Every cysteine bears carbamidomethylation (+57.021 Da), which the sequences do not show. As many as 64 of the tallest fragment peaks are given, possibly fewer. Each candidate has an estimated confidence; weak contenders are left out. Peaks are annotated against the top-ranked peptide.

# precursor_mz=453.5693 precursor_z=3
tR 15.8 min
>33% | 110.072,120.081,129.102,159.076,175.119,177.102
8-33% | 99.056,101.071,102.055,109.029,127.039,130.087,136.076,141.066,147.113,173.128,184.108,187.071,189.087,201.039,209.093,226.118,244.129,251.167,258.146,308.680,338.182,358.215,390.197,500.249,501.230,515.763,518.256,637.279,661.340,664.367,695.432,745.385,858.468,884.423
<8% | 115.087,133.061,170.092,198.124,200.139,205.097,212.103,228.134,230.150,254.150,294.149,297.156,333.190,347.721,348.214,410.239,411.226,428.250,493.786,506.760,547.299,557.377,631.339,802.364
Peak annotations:
  101.071 immonium Q
  102.055 immonium E
  129.102 y1-H2O
  130.087 y1-NH3
  147.113 y1
  159.076 a2
  187.071 b2
  258.146 y2-H2O
  390.197 y3
  428.250 int ADKL
  493.786 y8^2
  500.249 y4-H2O
  501.230 b5
  518.256 y4
  631.339 y5
  745.385 y6
  858.468 y7
Sequences that fit: {"DAADKLNIQNEK": "99%"}
Elemental formula: C56H95N17O22
Theoretical neutral mass: 1357.6838 Da
Precursor error: +1.7 ppm
Intensity explained: 37%
Backbone bonds with an ion: 8 of 11
From protein: SNARE protein, putative (PF3D7_1448600, Q8IKY7)
Protein's organism: Plasmodium falciparum
Observed mass: 1357.686 Da
Order taken from the database: D1-A2, A3-D4, N10-E11

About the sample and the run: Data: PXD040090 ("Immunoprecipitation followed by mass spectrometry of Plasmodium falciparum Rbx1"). The sample derives from Plasmodium falciparum 3D7. Sample details: genotype: episomal PfRbx1-myc expression; treatment: Myc-Trap immunoprecipitation; extract: anti-Myc immunoprecipitate eluate. Cleavage enzyme: trypsin. Recorded with HCD fragmentation (instrument: Q Exactive HF).